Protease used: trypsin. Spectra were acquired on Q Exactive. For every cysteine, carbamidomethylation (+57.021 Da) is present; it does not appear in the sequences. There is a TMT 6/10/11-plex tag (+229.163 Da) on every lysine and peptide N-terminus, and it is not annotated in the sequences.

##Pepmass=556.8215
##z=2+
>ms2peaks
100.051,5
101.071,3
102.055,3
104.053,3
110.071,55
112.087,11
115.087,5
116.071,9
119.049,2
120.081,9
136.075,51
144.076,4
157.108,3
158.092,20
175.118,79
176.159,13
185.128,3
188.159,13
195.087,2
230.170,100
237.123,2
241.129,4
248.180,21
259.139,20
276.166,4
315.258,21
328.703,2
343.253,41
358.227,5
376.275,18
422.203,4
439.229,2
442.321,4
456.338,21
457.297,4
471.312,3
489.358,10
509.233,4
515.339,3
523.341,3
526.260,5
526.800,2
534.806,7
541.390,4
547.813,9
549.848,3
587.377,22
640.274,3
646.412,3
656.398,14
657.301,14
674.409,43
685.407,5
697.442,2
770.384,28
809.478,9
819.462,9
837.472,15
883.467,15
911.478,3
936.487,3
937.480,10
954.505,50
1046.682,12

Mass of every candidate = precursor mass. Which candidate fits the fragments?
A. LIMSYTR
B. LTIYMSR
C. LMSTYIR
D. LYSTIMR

A, LIMSYTR.

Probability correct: 0.99
What each peak is: 104.053 imm(M), 112.087 imm(R-NH3), 136.075 imm(Y), 157.108 y1-H2O+, 158.092 y1-NH3+, 175.118 y1+, 230.170 intact tag, 259.139 y2-NH3+, 276.166 y2+, 315.258 a1+, 343.253 b1+, 422.203 y3-NH3+, 439.229 y3+, 456.338 b2+, 509.233 y4-NH3+, 526.260 y4+, 547.813 parent-H2O++, 587.377 b3+, 640.274 y5-NH3+, 646.412 a4+, 656.398 b4-H2O+, 657.301 y5+, 674.409 b4+, 770.384 y6+, 809.478 a5+, 819.462 b5-H2O+, 837.472 b5+